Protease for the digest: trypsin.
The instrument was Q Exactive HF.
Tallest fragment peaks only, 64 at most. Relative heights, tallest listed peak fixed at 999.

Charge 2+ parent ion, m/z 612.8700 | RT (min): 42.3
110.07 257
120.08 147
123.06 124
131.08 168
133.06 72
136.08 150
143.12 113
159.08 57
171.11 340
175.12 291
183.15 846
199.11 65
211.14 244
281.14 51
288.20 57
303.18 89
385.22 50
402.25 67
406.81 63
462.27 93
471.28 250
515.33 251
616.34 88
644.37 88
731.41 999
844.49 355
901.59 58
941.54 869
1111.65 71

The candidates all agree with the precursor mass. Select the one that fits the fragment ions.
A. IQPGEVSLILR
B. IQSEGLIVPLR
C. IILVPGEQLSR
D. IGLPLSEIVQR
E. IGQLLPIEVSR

Final answer: D, IGLPLSEIVQR. Matched b and y ion counts: 3 for A, 3 for B, 2 for C, 11 for D and 3 for E.

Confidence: 0.99
Assigned peaks:
  143.12 a2
  171.11 b2
  175.12 y1
  183.15 internal-LP-CO
  211.14 internal-LP
  303.18 y2
  385.22 y3-NH3
  402.25 y3
  462.27 y8-H2O²⁺
  471.28 y8²⁺
  515.33 y4
  644.37 y5
  731.41 y6
  844.49 y7
  941.54 y8
  1111.65 y10